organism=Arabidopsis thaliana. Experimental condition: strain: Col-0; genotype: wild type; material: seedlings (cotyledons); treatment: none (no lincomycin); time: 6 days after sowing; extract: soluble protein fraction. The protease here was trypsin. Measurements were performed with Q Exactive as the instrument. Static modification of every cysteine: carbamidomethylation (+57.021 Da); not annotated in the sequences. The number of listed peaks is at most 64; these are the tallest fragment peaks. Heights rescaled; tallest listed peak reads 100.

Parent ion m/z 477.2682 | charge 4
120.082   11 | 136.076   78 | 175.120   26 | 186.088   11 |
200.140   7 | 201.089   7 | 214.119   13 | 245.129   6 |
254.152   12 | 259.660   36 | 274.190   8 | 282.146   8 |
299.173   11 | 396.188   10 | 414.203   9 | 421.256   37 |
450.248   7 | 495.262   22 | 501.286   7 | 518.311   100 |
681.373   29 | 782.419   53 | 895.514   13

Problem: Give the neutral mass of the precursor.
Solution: 1905.044 Da, calculated as (m/z − 1.00728) × 4.

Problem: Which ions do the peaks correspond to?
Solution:
175.120	y1 +R
274.190	y2 +V
421.256	y3 +F
518.311	y4 +P
259.660	y4^2
681.373	y5 +Y
782.419	y6 +T
895.514	y7 +L
201.089	b2 +EA
414.203	b4 +VN
501.286	y4-NH3
282.146	b3-H2O
396.188	b4-H2O
495.262	b5-H2O
186.088	internal AN
214.119	internal VN
245.129	internal PF
299.173	internal LAN
120.082	imm. F
136.076	imm. Y

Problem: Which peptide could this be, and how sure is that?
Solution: {"EAVNVSLANLLTYPFVR": 0.99}

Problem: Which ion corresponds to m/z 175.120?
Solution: m/z 175.120 corresponds to y1, i.e. the last residue (R), charge 1+.

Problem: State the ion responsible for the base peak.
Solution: Identity of m/z 518.311: y4 - the last 4 residues (PFVR), charge 1+.

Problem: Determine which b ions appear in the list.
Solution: b2 and b4.

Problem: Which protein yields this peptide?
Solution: Beta carbonic anhydrase 1, chloroplastic (BCA1, P27140), residues 283 to 299 (shared; other genes: 7).